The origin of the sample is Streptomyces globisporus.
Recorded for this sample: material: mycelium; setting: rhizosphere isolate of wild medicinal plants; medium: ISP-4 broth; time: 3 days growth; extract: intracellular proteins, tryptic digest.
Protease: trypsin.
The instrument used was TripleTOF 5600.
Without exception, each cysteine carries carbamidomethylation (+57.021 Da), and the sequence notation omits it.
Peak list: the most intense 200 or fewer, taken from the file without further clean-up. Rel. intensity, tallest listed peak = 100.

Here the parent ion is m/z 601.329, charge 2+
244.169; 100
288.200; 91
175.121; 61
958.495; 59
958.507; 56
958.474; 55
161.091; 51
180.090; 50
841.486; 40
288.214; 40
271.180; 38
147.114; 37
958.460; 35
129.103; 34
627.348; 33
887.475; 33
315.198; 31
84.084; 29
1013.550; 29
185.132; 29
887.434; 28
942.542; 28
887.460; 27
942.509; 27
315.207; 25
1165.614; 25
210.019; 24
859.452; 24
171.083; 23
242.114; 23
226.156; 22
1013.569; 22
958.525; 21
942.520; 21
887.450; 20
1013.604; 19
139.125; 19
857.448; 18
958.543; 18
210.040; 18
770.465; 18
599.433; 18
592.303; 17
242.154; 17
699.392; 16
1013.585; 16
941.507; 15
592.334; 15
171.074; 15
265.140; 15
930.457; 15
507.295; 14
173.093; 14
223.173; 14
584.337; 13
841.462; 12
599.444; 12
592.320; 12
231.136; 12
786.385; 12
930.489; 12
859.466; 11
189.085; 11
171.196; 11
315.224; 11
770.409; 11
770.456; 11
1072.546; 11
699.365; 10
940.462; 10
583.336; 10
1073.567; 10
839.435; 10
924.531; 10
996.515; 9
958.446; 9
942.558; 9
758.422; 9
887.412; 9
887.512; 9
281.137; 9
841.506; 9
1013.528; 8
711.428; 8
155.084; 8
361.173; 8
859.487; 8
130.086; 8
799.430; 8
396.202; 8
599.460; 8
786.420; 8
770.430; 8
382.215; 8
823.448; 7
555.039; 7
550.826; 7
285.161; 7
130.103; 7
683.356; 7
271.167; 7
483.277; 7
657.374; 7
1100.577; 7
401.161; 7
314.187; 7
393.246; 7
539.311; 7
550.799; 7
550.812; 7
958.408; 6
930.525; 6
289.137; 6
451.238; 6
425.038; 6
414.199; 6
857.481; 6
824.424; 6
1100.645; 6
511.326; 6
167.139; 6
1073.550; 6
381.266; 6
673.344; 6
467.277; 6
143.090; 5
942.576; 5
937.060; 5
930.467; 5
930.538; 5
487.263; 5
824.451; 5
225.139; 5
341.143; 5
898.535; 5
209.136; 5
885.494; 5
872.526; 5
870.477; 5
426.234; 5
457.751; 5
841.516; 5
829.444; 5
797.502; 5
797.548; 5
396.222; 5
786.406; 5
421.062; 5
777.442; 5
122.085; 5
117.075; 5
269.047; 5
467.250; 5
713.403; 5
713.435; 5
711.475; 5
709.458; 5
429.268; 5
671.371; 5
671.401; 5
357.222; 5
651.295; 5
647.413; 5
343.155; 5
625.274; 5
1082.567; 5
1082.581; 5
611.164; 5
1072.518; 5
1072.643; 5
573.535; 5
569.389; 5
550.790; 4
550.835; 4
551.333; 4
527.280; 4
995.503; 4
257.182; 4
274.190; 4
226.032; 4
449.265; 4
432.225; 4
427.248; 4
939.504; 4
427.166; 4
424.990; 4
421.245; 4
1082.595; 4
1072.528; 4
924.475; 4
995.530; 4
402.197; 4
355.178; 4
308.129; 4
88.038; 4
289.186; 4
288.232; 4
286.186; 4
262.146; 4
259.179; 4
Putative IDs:
1) TSATAIRGEAPK - 99%
Mods: none | Calculated mass: 1200.6463 Da | Bonds covered: 10 of 11 | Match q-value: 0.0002 | Precursor neutral mass: 1200.643 Da | Order taken from the database: R7-G8
Annotation:
y1: 147.11
y2: 244.17
y3: 315.21
y6: 657.37
y7: 770.46
y8: 841.49
y8++: 421.25
y9: 942.54
y10: 1013.57
y10++: 507.30
y11++: 550.81
b2: 189.09
b4: 361.17
b8: 758.42
b9: 887.46
b10: 958.50
y1-H2O: 129.10
y1-NH3: 130.09
y2-H2O: 226.16
y4-H2O: 426.23
y9-H2O: 924.53
y11-H2O: 1082.60
b2-H2O: 171.07
b3-H2O: 242.11
b5-H2O: 414.20
b6-H2O: 527.28
a2: 161.09
a9: 859.47
parent-H2O++: 592.32